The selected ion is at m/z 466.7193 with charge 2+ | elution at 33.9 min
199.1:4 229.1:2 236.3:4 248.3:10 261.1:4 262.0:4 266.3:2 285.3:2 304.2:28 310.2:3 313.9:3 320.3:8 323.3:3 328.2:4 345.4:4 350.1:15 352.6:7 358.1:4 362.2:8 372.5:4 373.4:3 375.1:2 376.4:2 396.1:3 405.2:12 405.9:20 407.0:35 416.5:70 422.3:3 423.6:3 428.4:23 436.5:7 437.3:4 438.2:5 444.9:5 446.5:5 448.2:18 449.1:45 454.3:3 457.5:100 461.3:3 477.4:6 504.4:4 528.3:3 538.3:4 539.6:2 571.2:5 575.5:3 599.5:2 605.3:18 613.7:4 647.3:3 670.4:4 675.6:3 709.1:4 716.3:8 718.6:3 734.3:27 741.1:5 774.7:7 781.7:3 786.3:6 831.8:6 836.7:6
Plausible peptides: {"TPEQDNTK": "99%"}
PTMs: none; Formula: C37H61N11O17; Calculated monoisotopic mass: 931.4247 Da; Precursor mass error: -0.7 ppm; Explained intensity: 44%; Backbone bonds with an ion: 7 of 7; Protein: Uncharacterized protein (TNCV_844411, A0A8X7BLG6); Position in protein: 1137-1144; Organism: Trichonephila clavipes; Precursor neutral mass: 931.424 Da; Order taken from the database: none
What each peak is: 457.5 p-H2O^2+, 416.5 y7^2+, 734.3 y6, 605.3 y5, 248.3 y2, 716.3 y6-H2O, 362.2 y3, 477.4 y4, 786.3 b7, 571.2 b5, 438.2 b4-H2O, 328.2 b3, 199.1 b2, 310.2 b3-H2O

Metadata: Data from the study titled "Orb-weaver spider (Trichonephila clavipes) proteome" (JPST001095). The biological material was derived from Trichonephila clavipes. Recorded for this sample: material: dragline silk. The proteins had been digested by trypsin. Analysis was carried out on LTQ Orbitrap. Fragments were measured at unit resolution, so match them within 0.5 m/z.